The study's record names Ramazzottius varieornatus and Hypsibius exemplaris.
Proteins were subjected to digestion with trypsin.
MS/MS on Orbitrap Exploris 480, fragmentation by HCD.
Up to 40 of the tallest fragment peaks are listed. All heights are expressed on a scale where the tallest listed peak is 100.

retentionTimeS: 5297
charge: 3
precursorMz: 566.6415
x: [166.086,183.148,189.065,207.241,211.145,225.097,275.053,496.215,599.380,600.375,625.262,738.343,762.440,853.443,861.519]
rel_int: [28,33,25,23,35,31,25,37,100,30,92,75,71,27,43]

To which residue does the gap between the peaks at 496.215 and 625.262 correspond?
That is a gap of 129.047, so it matches glutamate (E) (residue mass 129.043).

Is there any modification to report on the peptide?
No modification to report.

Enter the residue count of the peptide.
15 residues.

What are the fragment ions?
y5 at 599.380; y6 at 762.440; y7 at 861.519; b2 at 225.097; b5 at 496.215; b6 at 625.262; b7 at 738.343; int. PL-CO at 183.148; int. PL at 211.145

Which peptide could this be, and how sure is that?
{"HSAAEELVVYPLLEK": 0.99}

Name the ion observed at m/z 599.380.
That peak, m/z 599.380, is y5: the last 5 residues (PLLEK), charge 1+.

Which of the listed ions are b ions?
b2, b5, b6 and b7.